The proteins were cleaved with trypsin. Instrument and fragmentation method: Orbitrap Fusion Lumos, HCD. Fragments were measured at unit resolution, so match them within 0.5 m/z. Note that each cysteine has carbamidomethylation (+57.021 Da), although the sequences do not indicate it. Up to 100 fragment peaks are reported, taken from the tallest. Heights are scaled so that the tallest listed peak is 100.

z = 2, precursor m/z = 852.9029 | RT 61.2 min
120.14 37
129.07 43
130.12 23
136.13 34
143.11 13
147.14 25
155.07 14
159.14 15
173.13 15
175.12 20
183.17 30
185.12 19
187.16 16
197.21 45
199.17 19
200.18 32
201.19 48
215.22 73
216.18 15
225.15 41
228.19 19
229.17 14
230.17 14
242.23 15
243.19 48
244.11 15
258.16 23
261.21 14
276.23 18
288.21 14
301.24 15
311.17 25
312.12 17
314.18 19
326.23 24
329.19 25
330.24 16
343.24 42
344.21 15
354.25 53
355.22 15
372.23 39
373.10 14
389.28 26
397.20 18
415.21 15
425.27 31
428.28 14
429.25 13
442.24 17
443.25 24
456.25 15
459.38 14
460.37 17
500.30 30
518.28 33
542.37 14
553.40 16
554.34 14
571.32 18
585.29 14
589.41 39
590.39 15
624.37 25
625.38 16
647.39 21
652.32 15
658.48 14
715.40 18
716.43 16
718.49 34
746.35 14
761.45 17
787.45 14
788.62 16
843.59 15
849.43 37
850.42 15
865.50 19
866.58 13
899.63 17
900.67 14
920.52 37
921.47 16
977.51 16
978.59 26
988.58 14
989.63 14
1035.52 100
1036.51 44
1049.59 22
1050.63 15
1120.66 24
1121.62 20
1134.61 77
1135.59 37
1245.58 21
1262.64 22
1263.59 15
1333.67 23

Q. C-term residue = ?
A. Lysine, K.

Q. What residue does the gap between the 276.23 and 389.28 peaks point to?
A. Spacing 113.05 -> leucine or isoleucine (L/I), residue mass 113.08.

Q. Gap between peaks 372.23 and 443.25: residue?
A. Gap: 71.02 | Match: alanine (A) | Residue mass: 71.04

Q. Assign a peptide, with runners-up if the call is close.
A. ELEAQVDAMEAELEK
Match confidence: 99%

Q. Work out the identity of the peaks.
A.
- 1035.52: y9
- 1134.61: y10
- 215.22: a2
- 354.25: b3-H2O
- 243.19: b2
- 1036.51: y9 isotope
- 129.07: y1-H2O
- 225.15: b2-H2O
- 589.41: y5
- 372.23: b3
- 849.43: y7
- 920.52: y8
- 1135.59: y10 isotope
- 718.49: y6
- 518.28: y4 or y9 2+
- 425.27: b4-H2O or y7 2+
- 500.30: y4-H2O
- 389.28: y3
- 147.14: y1
- 443.25: b4
- 258.16: y2-H2O
- 1333.67: y12
- 1262.64: y11
- 1245.58: y11-NH3
- 571.32: b5
- 276.23: y2
- 553.40: b5-H2O
- 788.62: y14 2+
- 921.47: y8 isotope
- 1263.59: y11 isotope
- 590.39: y5 isotope
- 415.21: a4
- 355.22: b3-H2O isotope
- 850.42: y7 isotope
- 652.32: b6-H2O

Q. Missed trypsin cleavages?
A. None.

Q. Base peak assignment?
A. For m/z 1035.52, the assignment is y9: the last 9 residues (DAMEAELEK), charge 1+.

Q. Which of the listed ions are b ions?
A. b2, b3, b4 and b5.